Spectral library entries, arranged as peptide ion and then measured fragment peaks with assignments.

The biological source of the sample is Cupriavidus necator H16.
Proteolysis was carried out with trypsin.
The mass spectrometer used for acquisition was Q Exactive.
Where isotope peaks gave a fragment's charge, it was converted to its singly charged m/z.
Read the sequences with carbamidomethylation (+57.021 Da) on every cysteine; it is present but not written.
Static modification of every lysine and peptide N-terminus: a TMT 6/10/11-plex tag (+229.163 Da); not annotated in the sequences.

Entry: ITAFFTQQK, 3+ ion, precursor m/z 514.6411
101.0720 7 imm Q
103.0552 3
110.0723 3
119.0825 5
120.0818 100 imm F
167.0938 2
173.1507 2
195.0778 2
212.1045 2 int(TQ-H2O)
230.1149 5 int(TQ)
230.1717 24 tag ion
231.1142 4
240.0992 3
244.1587 3 y2-NH3(2+)
306.2920 4
307.2958 21
315.2612 5 a1
343.2563 11 b1
376.2779 37 y1
444.3040 15 b2
455.2728 3
471.3156 4
486.3268 3 y2-H2O
487.3099 12 y2-NH3
487.3474 7 a3
497.3308 4 b3-H2O
504.3367 31 y2
598.3414 6
614.3856 9 y3-H2O
615.3682 13 y3-NH3
632.3955 10 y3
634.4148 12 a4
638.3378 2
655.3650 3
662.4100 55 b4
672.3894 2
733.4429 5 y4
781.4838 5 a5
809.4783 13 b5
892.5146 3 b6-H2O
Estimated confidence: 0.99

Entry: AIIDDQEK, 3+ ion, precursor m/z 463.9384
101.0722 11 imm Q
110.0725 14
120.0819 23
136.0768 11
173.1510 9
175.1203 16
187.1091 13
193.0986 18
201.1249 9
209.0936 16
230.1720 94 tag ion
255.1478 9
273.2143 8 a1
301.2094 29 b1
330.2723 7
376.2781 100 y1
386.2980 11 a2
414.2935 59 b2
473.2952 7
487.3098 9 y2-H2O
489.3624 53
505.3210 23 y2
527.3780 19 b3
528.3379 14
530.3170 23
566.2778 11
573.3588 9
576.3946 20
588.4312 35
616.3525 13 y3-NH3
642.4050 20 b4
643.3613 10
643.3665 19
670.3761 10
688.3865 70
713.3469 11
757.4330 11 b5
773.4758 12
926.5217 14
1230.8173 8
Estimated confidence: 0.99